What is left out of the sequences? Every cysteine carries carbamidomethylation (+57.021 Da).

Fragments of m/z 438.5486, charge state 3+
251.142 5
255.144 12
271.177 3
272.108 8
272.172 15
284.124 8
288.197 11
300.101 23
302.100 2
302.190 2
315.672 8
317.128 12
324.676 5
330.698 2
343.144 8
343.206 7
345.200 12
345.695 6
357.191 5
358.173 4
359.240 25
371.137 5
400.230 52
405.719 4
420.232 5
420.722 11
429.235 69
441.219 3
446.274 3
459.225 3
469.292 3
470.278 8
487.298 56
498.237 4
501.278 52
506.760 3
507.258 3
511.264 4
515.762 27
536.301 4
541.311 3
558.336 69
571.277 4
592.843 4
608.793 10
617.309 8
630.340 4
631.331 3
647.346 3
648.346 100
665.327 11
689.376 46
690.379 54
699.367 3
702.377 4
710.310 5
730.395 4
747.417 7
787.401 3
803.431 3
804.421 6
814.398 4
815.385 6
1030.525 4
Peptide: PGEPEDDRALSK (tentative, 40%)
Ions assigned: 515.762 (y9++); 345.200 (y6++); 608.793 (y11++); 284.124 (b3); 804.421 (y7); 1030.525 (y9); 571.277 (y10-H2O++); 507.258 (y9-H2O++ 13C); 506.760 (y9-H2O++); 787.401 (y7-NH3)

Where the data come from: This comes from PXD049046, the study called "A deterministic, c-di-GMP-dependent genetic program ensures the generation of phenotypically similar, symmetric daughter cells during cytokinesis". organism=Myxococcus xanthus. Conditions of this sample: material: cells; treatment: biotin 100 µM and cephalexin 35 µg/ml; time: 4 h; medium: 1% CTT liquid medium; extract: streptavidin enrichment of biotinylated proteins, on-bead tryptic digest. The protease used was trypsin. Instrument: Orbitrap Exploris 480; fragmentation: HCD.